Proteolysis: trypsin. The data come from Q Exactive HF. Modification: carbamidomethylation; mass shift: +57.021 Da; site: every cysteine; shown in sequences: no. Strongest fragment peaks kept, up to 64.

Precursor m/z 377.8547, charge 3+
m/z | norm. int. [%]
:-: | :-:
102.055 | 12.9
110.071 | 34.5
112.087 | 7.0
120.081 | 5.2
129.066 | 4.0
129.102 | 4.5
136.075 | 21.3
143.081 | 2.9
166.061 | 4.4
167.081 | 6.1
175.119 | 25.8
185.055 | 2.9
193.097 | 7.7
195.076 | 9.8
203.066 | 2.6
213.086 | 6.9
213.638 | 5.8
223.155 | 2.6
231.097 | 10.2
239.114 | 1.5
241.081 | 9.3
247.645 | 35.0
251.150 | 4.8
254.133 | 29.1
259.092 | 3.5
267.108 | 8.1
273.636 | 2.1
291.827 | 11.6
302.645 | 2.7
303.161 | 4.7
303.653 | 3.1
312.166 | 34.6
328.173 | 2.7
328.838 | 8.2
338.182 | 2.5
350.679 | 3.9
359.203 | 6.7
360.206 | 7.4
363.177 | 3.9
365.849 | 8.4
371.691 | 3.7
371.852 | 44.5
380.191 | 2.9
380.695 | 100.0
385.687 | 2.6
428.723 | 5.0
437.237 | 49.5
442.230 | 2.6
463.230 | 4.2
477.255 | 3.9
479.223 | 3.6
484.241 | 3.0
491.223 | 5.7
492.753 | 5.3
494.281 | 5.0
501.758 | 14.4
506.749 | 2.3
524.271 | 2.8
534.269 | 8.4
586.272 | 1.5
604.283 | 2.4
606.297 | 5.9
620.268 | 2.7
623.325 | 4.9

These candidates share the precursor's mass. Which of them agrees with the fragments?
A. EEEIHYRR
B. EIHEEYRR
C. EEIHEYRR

C, sequence EEIHEYRR.

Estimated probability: 99%
Identified fragments: 102.06 [a1], 110.07 [imm H], 112.09 [imm R-NH3], 136.08 [imm Y], 175.12 [y1], 223.16 [int. IH-CO], 231.10 [a2], 239.11 [int. HE-CO], 241.08 [b2-H2O], 247.65 [y3++], 251.15 [int. IH], 254.13 [y5+++], 259.09 [b2], 267.11 [int. HE], 291.83 [y6+++], 303.16 [y4-H2O++], 303.65 [y4-NH3++], 312.17 [y4++], 371.69 [y5-H2O++], 371.85 [parent-H2O+++], 380.19 [int. EIH], 380.70 [y5++], 428.72 [y6-NH3++], 437.24 [y6++], 477.26 [y3-NH3], 479.22 [b7++], 491.22 [b4-H2O], 492.75 [y7-H2O++], 494.28 [y3], 501.76 [y7++], 586.27 [int. HEYR], 606.30 [y4-NH3], 620.27 [b5-H2O], 623.33 [y4]